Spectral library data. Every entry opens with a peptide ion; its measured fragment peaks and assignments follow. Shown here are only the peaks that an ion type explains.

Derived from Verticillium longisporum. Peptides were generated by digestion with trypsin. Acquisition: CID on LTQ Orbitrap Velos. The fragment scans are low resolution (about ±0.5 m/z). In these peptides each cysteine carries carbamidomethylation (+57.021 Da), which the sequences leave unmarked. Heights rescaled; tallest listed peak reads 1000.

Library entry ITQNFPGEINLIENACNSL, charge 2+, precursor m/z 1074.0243
(807.31, 763) [y7] (808.27, 152) [y7 13C] (887.31, 192) [b8] (920.38, 466) [y8] (1000.49, 326) [b9] (1227.60, 644) [b11] (1340.73, 1000) [b12] (1341.85, 745) [b12 13C]
(1583.83, 140) [b14] (1690.84, 239) [y15]
Certainty: 0.99

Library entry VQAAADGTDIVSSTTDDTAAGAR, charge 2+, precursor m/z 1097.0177
(374.38, 39) [y4] (445.45, 52) [y5] (546.51, 89) [y6] (556.43, 57) [b6] (661.45, 124) [y7] (662.64, 18) [y7 13C] (696.43, 47) [b8-H2O] (714.38, 27) [b8]
(776.35, 129) [y8] (777.30, 33) [y8 13C] (829.36, 61) [b9] (877.42, 165) [y9] (878.49, 38) [y9 13C] (924.38, 115) [b10-H2O] (942.36, 136) [b10] (943.41, 18) [b10 13C]
(948.12, 54) [y20(2+)] (978.52, 188) [y10] (979.42, 35) [y10 13C] (983.46, 69) [y21(2+)] (1023.39, 154) [b11-H2O] (1041.51, 381) [b11] (1042.67, 111) [b11 13C] (1065.56, 314) [y11]
(1066.56, 54) [y11 13C] (1128.47, 42) [b12] (1152.58, 1000) [y12] (1153.53, 259) [y12 13C] (1215.55, 41) [b13] (1216.57, 18) [b13 13C] (1233.52, 25) [y13-H2O] (1251.55, 503) [y13]
(1252.55, 186) [y13 13C] (1364.72, 110) [y14] (1365.81, 50) [y14 13C] (1399.61, 43) [b15-H2O] (1417.64, 22) [b15] (1479.81, 176) [y15] (1480.82, 45) [y15 13C] (1532.75, 88) [b16]
(1580.65, 38) [y16] (1581.78, 24) [y16 13C] (1637.81, 230) [y17] (1638.82, 90) [y17 13C] (1748.78, 26) [b18] (1749.67, 21) [b18 13C] (1752.75, 140) [y18] (1753.66, 48) [y18 13C]
(1801.71, 27) [b19-H2O] (1802.68, 26) [b19-H2O 13C] (1823.86, 68) [y19] (1824.85, 39) [y19 13C] (1894.78, 26) [y20]
Certainty: 0.99